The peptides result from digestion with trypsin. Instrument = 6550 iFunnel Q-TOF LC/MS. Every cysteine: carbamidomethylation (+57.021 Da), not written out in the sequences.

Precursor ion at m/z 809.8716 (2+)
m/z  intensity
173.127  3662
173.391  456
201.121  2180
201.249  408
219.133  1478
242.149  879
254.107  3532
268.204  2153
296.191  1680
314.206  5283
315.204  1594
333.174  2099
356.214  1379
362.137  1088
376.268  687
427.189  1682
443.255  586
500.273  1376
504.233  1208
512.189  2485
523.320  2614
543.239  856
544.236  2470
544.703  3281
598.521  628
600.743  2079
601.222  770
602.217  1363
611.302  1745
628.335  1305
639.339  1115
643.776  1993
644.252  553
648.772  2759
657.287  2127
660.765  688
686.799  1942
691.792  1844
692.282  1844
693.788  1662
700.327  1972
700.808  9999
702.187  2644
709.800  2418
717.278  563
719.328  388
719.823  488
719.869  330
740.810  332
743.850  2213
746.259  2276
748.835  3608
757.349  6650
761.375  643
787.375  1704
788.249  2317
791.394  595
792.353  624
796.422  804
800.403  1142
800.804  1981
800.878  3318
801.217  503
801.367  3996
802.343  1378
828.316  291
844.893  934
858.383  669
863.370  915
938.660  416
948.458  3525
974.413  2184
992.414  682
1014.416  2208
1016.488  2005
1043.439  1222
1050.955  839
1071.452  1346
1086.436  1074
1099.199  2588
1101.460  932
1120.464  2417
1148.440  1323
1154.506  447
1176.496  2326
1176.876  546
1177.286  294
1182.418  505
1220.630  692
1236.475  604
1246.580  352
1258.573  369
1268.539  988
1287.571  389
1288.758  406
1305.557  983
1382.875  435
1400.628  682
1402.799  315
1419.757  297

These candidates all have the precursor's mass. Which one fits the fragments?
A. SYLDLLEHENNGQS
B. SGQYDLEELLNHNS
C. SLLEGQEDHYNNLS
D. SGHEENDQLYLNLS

C fits best. Count the b and y ions that match: 1 for A, 2 for B, 14 for C and 6 for D.

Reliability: confident, 99%
Identified fragments: 173.127: a2, 201.121: b2, 219.133: y2, 296.191: b3-H2O, 314.206: b3, 333.174: y3, 443.255: b4, 500.273: b5, 611.302: b6-NH3, 628.335: b6, 643.776: b11²⁺, 691.792: b12-H2O²⁺, 692.282: b12-NH3²⁺, 700.808: b12²⁺, 709.800: y12²⁺, 748.835: b13-NH3²⁺, 757.349: b13²⁺, 800.878: precursor-H2O²⁺, 801.367: precursor-NH3²⁺, 992.414: b9-NH3, 1101.460: y9-H2O, 1154.506: b10-H2O, 1176.496: y10, 1268.539: b11-H2O, 1305.557: y11, 1400.628: b12